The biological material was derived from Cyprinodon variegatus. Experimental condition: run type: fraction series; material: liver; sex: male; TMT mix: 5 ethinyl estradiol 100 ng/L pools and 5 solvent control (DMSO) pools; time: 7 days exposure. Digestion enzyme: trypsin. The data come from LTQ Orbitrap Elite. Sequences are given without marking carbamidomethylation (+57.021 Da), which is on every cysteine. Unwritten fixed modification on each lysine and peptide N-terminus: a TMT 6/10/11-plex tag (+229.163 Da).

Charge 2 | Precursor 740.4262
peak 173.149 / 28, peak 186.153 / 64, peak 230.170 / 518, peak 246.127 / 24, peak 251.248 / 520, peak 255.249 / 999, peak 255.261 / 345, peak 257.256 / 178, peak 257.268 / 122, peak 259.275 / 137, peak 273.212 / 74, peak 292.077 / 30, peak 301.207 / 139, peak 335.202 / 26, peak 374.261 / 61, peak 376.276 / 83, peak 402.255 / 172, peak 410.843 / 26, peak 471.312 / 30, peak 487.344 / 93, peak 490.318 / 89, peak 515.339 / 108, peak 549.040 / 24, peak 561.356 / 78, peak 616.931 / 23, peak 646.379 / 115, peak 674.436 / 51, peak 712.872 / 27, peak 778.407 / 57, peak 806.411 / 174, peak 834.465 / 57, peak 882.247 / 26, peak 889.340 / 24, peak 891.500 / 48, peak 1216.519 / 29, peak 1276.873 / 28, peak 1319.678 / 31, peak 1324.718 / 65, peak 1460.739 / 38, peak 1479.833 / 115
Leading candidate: ATLMCLANK (99%)
Mods: only the fixed ones
Cleavages seen: 8 of 8
Precursor neutral mass: 1478.838 Da
Order taken from the database: none
Fragment ions:
* 230.170 = whole tag
* 806.411 = b(5)
* 402.255 = b(2)
* 301.207 = b(1)
* 1479.833 = prec
* 646.379 = b(4)
* 515.339 = b(3)
* 487.344 = a(3)
* 490.318 = y(2)
* 376.276 = y(1)
* 561.356 = y(3)
* 273.212 = a(1)
* 374.261 = a(2)
* 834.465 = y(5)
* 674.436 = y(4)